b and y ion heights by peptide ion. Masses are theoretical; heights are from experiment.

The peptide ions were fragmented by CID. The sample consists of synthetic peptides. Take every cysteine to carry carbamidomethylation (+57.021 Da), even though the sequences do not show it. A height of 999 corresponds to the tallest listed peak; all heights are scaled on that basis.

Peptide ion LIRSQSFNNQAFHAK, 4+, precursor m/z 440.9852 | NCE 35
ion 147.113: 8 (y1)
ion 168.097: 1 (y4+++)
ion 178.108: 1 (y3++)
ion 192.142: 8 (b3++)
ion 218.150: 17 (y2)
ion 227.175: 53 (b2)
ion 234.462: 5 (y6+++)
ion 251.642: 14 (y4++)
ion 272.477: 9 (y7+++)
ion 287.161: 17 (y5++)
ion 299.687: 40 (b5++)
ion 310.491: 8 (y8+++)
ion 343.203: 50 (b6++)
ion 351.190: 21 (y6++)
ion 355.209: 101 (y3)
ion 383.277: 28 (b3)
ion 388.525: 26 (y10+++)
ion 408.212: 73 (y7++)
ion 416.737: 47 (b7++)
ion 431.211: 8 (y11+++)
ion 460.221: 7 (y12+++)
ion 465.233: 160 (y8++)
ion 470.309: 14 (b4)
ion 473.759: 85 (b8++)
ion 502.277: 172 (y4)
ion 512.255: 999 (y13+++)
ion 515.264: 28 (b13+++)
ion 530.780: 103 (b9++)
ion 538.767: 119 (y9++)
ion 538.943: 119 (b14+++)
ion 549.950: 676 (y14+++)
ion 573.314: 237 (y5)
ion 582.283: 184 (y10++)
ion 594.810: 65 (b10++)
ion 598.367: 35 (b5)
ion 630.328: 13 (b11++)
ion 646.313: 2 (y11++)
ion 685.399: 22 (b6)
ion 689.829: 10 (y12++)
ion 701.373: 18 (y6)
ion 703.862: 5 (b12++)
ion 772.392: 1 (b13++)
ion 815.416: 8 (y7)
ion 832.468: 7 (b7)
ion 929.459: 4 (y8)
ion 946.510: 4 (b8)
ion 1060.553: 1 (b9)
ion 1076.527: 1 (y9)

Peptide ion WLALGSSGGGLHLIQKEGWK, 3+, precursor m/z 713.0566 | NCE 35
ion 260.132: 1 (y4++)
ion 300.171: 93 (b2)
ion 324.179: 1 (y5++)
ion 333.192: 5 (y2)
ion 371.208: 114 (b3)
ion 388.208: 4 (y6++)
ion 390.214: 9 (y3)
ion 484.292: 43 (b4)
ion 501.293: 5 (y8++)
ion 519.256: 9 (y4)
ion 541.313: 17 (b5)
ion 568.796: 7 (b12++)
ion 625.338: 13 (b13++)
ion 626.364: 4 (y10++)
ion 628.345: 13 (b6)
ion 647.351: 14 (y5)
ion 681.880: 21 (b14++)
ion 683.385: 34 (y12++)
ion 755.412: 66 (y14++)
ion 775.410: 48 (y6)
ion 798.928: 120 (y15++)
ion 809.957: 6 (b16++)
ion 827.439: 525 (y16++)
ion 874.478: 5 (b17++)
ion 883.981: 307 (y17++)
ion 886.442: 13 (b10)
ion 888.494: 9 (y7)
ion 919.500: 999 (y18++)
ion 996.029: 15 (b19++)
ion 999.526: 3 (b11)
ion 1001.578: 6 (y8)
ion 1136.585: 1 (b12)
ion 1138.637: 1 (y9)
ion 1251.721: 1 (y10)
ion 1308.742: 4 (y11)
ion 1365.764: 1 (y12)
ion 1490.811: 1 (b15)

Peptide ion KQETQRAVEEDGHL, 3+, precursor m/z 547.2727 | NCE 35
ion 163.595: 1 (y3++)
ion 221.108: 1 (y4++)
ion 257.161: 12 (b2)
ion 269.161: 28 (y2)
ion 308.158: 17 (b5++)
ion 326.182: 156 (y3)
ion 350.151: 2 (y6++)
ion 386.203: 25 (b3)
ion 386.209: 25 (b6++)
ion 399.685: 7 (y7++)
ion 421.728: 9 (b7++)
ion 435.204: 1 (y8++)
ion 441.209: 39 (y4)
ion 471.262: 37 (b8++)
ion 487.251: 4 (b4)
ion 513.254: 14 (y9++)
ion 535.783: 372 (b9++)
ion 570.252: 34 (y5)
ion 577.283: 18 (y10++)
ion 600.304: 57 (b10++)
ion 615.310: 4 (b5)
ion 627.807: 84 (y11++)
ion 657.818: 241 (b11++)
ion 686.329: 331 (b12++)
ion 692.329: 244 (y12++)
ion 699.294: 79 (y6)
ion 754.858: 192 (b13++)
ion 756.358: 999 (y13++)
ion 771.411: 2 (b6)
ion 798.363: 17 (y7)
ion 842.448: 2 (b7)
ion 869.400: 19 (y8)
ion 941.516: 4 (b8)
ion 1025.501: 2 (y9)
ion 1070.559: 1 (b9)
ion 1153.560: 1 (y10)
ion 1199.601: 1 (b10)
ion 1254.607: 1 (y11)
ion 1314.628: 1 (b11)
ion 1371.650: 1 (b12)

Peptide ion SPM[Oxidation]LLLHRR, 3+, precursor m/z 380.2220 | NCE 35
ion 166.114: 5 (y2++)
ion 175.119: 65 (y1)
ion 185.092: 171 (b2)
ion 234.643: 29 (y3++)
ion 291.185: 121 (y4++)
ion 331.220: 75 (y2)
ion 332.127: 39 (b3)
ion 347.727: 256 (y5++)
ion 404.269: 566 (y6++)
ion 404.723: 566 (b7++)
ion 468.279: 22 (y3)
ion 477.787: 999 (y7++)
ion 482.773: 115 (b8++)
ion 526.313: 438 (y8++)
ion 558.296: 28 (b5)
ion 581.363: 1 (y4)
ion 671.380: 11 (b6)
ion 808.439: 5 (b7)

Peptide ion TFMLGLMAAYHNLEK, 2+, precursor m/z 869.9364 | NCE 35
ion 249.123: 22 (b2)
ion 276.155: 26 (y2)
ion 380.164: 136 (b3)
ion 389.239: 51 (y3)
ion 473.243: 16 (y8++)
ion 493.248: 66 (b4)
ion 503.282: 276 (y4)
ion 538.763: 34 (y9++)
ion 550.269: 69 (b5)
ion 595.305: 68 (y10++)
ion 623.816: 121 (y11++)
ion 640.341: 383 (y5)
ion 663.353: 194 (b6)
ion 675.820: 40 (b12++)
ion 680.358: 262 (y12++)
ion 732.362: 82 (b13++)
ion 745.878: 609 (y13++)
ion 794.394: 270 (b7)
ion 796.884: 137 (b14++)
ion 803.405: 512 (y6)
ion 819.413: 239 (y14++)
ion 865.431: 2 (b8)
ion 874.442: 187 (y7)
ion 936.468: 90 (b9)
ion 945.479: 875 (y8)
ion 1076.519: 999 (y9)
ion 1099.531: 85 (b10)
ion 1189.603: 277 (y10)
ion 1236.590: 244 (b11)
ion 1246.625: 678 (y11)
ion 1350.633: 68 (b12)
ion 1359.709: 180 (y12)
ion 1463.717: 178 (b13)
ion 1490.749: 65 (y13)
ion 1592.760: 190 (b14)